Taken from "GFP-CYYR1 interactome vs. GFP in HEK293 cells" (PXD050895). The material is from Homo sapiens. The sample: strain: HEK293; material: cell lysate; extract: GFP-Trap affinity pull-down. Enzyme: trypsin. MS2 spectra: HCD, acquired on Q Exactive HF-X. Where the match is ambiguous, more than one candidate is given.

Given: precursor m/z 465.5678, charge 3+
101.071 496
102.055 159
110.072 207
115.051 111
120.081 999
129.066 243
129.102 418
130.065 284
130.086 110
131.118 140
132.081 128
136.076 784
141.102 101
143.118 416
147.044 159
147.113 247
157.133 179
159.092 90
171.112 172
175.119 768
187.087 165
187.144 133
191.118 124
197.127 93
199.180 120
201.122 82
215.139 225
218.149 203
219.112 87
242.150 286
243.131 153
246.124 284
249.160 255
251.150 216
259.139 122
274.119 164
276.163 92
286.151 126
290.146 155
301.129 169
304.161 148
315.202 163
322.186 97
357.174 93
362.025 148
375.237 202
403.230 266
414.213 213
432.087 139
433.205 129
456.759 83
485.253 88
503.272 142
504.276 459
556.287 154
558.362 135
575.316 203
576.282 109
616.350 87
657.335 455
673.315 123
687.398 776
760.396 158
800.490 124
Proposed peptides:
1) YHLMQFAEVTR - confident, 99%
Monoisotopic mass: 1393.6813 Da
Mass error: +0.2 ppm
Explained intensity: 35%
Backbone bonds with an ion: 8 of 10
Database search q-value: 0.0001
Protein match: PCI domain-containing protein 2 (PCID2, Q5JVF3)
Protein positions: 274-284
Residues the ladder does not order: Y1-H2, M4-Q5
Peak assignments:
immonium Q: 101.07
immonium E: 102.06
immonium H: 110.07
immonium F: 120.08
immonium Y: 136.08
y1: 175.12
y2-NH3: 259.14
y2: 276.16
b2: 301.13
y3: 375.24
b3: 414.21
y4: 504.28
y5: 575.32
b5: 673.32